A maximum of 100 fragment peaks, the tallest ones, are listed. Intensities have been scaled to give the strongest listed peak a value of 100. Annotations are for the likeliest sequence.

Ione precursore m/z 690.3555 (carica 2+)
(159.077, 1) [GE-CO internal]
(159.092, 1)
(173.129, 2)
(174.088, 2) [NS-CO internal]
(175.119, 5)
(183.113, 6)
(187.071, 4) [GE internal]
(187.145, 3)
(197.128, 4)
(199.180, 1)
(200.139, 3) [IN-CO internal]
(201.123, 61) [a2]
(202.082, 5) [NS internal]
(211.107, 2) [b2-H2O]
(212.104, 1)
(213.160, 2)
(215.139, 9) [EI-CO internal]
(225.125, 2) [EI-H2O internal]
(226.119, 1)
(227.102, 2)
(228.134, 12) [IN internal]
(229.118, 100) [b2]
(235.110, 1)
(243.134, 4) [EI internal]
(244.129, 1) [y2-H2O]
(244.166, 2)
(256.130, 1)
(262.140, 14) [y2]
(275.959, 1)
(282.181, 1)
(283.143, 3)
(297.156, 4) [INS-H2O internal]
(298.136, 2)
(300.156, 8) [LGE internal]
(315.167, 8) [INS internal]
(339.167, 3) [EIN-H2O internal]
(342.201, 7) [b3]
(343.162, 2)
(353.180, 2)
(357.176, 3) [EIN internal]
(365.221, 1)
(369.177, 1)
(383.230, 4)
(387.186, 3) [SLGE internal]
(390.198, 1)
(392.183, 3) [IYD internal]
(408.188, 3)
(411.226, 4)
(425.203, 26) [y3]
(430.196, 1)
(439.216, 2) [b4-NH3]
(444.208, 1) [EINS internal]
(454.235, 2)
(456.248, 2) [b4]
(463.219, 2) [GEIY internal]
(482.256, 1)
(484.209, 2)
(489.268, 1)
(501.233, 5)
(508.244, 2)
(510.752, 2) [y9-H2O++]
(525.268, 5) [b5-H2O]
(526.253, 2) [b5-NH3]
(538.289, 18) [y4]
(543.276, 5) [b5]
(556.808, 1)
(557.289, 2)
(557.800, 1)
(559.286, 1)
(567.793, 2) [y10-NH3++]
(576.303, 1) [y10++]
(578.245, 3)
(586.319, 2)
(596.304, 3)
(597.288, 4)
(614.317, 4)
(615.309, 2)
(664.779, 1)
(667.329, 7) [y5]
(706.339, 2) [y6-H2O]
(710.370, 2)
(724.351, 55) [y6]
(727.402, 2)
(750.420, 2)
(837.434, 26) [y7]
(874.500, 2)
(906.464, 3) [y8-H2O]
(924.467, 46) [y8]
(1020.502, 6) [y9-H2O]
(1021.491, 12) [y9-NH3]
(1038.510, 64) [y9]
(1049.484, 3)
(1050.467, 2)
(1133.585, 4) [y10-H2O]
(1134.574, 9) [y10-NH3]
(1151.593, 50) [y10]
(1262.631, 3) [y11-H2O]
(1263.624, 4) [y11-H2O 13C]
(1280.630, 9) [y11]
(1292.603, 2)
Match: VEINSLGEIYDK, secure
PTMs: none
Calculated mass: 1378.6980 Da
Share of listed intensity explained: 85%
Bond coverage: 10 of 11
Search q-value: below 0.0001
Precursor neutral mass: 1378.696 Da
Order not fixed by the main ion series: D11-K12

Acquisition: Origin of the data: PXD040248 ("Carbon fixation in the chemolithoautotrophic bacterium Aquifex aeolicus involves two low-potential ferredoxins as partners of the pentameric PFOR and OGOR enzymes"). The sample was prepared from Aquifex aeolicus. Experimental condition: strain: VF5; material: cells; medium: SME mineral medium with thiosulfate under H2/CO2; time: late exponential phase; extract: total protein extract (5% SDS), S-Trap digestion. Proteolysis: trypsin. MS2 spectra: HCD, acquired on Q Exactive.